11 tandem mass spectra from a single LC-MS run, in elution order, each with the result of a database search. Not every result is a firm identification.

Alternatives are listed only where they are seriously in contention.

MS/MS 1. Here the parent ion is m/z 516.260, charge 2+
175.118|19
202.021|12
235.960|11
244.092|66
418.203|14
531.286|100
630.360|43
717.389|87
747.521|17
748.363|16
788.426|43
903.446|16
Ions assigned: 175.12 y1, 418.20 y3, 531.29 y4, 630.36 y5, 717.39 y6, 788.43 y7, 903.45 y8, 244.09 b3
Likeliest peptide: AGDASVLQDR, 0.99
Formula: C41H70N14O17
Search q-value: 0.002
Termini: one end was not made by the enzyme
Order taken from the database: A1-G2, Q8-D9

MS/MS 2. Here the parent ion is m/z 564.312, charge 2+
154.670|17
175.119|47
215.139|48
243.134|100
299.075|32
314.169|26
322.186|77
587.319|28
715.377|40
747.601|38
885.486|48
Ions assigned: 175.12 y1, 587.32 y5, 715.38 y6, 885.49 y8, 243.13 b2, 314.17 b3, 215.14 a2
Likeliest peptide: LEAVQGNIQR, 0.99
Formula: C47H82N16O16
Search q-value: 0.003
Termini: one end was not made by the enzyme
Order taken from the database: L1-E2, G6-Q9

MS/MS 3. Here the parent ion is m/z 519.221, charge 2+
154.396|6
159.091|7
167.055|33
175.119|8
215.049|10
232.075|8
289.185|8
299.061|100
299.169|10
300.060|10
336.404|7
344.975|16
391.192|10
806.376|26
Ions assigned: 289.19 y3, 806.38 y7, 232.08 b2, 159.09 immonium W
Likeliest peptide: AC[Carbamidomethyl]DWTDAAK, 0.60

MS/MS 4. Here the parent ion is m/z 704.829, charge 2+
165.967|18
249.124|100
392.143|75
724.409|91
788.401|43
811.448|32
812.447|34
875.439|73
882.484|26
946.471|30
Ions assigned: 788.40 y6, 875.44 y7, 946.47 y8, 392.14 b3, 724.41 y6-CH4SO, 811.45 y7-CH4SO, 882.48 y8-CH4SO, 249.12 a2
Likeliest peptide: FEDAASPLM[Oxidation]QQR, 0.90
Formula: C59H93N17O21S
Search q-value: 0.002
Termini: one end was not made by the enzyme
Order taken from the database: F1-D3, P7-R12

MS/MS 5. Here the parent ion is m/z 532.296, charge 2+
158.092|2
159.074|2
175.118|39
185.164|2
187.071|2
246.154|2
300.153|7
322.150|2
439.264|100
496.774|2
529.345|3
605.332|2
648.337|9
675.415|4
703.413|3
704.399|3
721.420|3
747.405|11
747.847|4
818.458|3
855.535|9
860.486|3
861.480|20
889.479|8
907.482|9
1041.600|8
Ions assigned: none made
Likeliest peptide: no reliable match

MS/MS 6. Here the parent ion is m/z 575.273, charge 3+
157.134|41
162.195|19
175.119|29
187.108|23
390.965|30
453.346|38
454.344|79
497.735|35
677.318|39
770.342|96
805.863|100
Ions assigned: none made
Likeliest peptide: no confident match

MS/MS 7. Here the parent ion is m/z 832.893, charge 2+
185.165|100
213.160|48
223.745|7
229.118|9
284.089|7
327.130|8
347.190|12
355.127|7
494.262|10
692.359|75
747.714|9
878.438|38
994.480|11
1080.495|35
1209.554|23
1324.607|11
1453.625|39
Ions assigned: 347.19 y3, 494.26 y4, 692.36 y6, 878.44 y7, 1080.50 y9, 213.16 b2, 185.17 a2, 229.12 int(VE)
Likeliest peptide: IVEDGASDWPTFAEK, 0.90
Formula: C75H109N17O26
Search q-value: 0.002
Termini: one end was not made by the enzyme
Order taken from the database: I1-V2, E3-A6, S7-D8, P10-T11, A13-K15

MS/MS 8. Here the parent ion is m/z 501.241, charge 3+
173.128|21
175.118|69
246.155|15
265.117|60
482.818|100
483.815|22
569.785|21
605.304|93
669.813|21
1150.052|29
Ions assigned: 175.12 y1, 569.79 y10^2+, 605.30 y11^2+, 669.81 y12^2+, 265.12 a2
Likeliest peptide: YEAAALLNAC[Carbamidomethyl]LDR, carrying a sodium ion in place of a proton (+21.982 Da) at an undetermined site, 0.35

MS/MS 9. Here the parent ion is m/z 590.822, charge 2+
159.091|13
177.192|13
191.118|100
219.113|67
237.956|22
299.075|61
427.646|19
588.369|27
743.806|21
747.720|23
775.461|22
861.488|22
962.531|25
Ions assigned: 588.37 y5, 861.49 y7, 962.53 y8, 219.11 b2, 191.12 a2, 159.09 immonium W
Likeliest peptide: FATSWTNLIK, 0.85
Formula: C56H85N13O15
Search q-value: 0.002
Order taken from the database: F1-A2, S4-W5, T6-K10

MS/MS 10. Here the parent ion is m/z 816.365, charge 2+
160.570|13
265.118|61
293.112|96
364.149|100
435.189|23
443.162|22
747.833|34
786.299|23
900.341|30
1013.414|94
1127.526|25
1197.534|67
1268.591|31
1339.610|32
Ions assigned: 1268.59 y11, 1339.61 y12, 293.11 b2, 364.15 b3, 265.12 a2
Likeliest peptide: YEAYGWHVQHVADG, 0.60

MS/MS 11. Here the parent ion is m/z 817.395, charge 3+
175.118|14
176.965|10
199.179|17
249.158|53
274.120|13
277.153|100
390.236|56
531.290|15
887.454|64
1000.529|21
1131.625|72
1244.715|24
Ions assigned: 175.12 y1, 531.29 y4, 887.45 y8, 1000.53 y9, 274.12 b2, 390.24 int(YLI)
Likeliest peptide: C[Carbamidomethyl]LVAGGTGPMDDYLIAGLDEINR, 0.60

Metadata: Cells filtered onto 0.2 µm filters, proteins extracted in HEPES buffer and digested with trypsin on magnetic beads; nano reverse-phase C18 LC with 220 min gradient on Q Exactive, data-dependent top-15 MS/MS; spectral counting. Digestion protease: trypsin. Spectra from Q Exactive.